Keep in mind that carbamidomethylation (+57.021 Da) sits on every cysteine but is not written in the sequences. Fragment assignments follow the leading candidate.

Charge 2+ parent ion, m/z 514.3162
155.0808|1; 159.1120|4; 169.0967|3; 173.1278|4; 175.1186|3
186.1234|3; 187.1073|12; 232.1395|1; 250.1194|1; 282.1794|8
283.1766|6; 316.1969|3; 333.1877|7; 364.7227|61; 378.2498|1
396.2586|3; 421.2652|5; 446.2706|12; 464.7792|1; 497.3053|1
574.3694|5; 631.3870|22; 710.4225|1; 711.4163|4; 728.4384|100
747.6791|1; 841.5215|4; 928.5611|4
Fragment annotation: 728.4384 y7, 364.7227 y7++, 631.3870 y6, 446.2706 y4, 187.1073 b2, 282.1794 b3-H2O, 333.1877 y3, 283.1766 int. PGK, 574.3694 y5, 421.2652 y8++, 928.5611 y9, 711.4163 y7-NH3, 159.1120 a2, 841.5215 y8, 175.1186 y1, 396.2586 int. IPGK, 316.1969 y6++, 169.0967 b2-H2O, 186.1234 int. GK, 497.3053 int. PGKLT, 464.7792 y9++, 232.1395 y2, 155.0808 int. PG, 710.4225 y7-H2O
Leading candidate: VSIPGKLTGR
Assignment confidence: 99%
Alternatives: nothing close
Mods: none
Share of listed intensity explained: 97%
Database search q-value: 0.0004
Observed mass: 1026.618 Da
Order taken from the database: none

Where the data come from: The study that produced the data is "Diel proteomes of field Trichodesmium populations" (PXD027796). Hand-picked colonies rinsed in filtered seawater, collected on 0.2 µm filters and flash frozen; SDS protein extraction, tube-gel trypsin digestion; 4 h C18 nanoLC gradient on a Q Exactive HF, MS1 m/z 380-1280, data-dependent acquisition. Experimental condition: organism: Trichodesmium; material: colonies of mixed morphology; setting: open ocean surface, subtropical Atlantic; extract: SDS protein extract, tryptic digest. Proteins were proteolysed with trypsin. Acquisition was done on Q Exactive HF.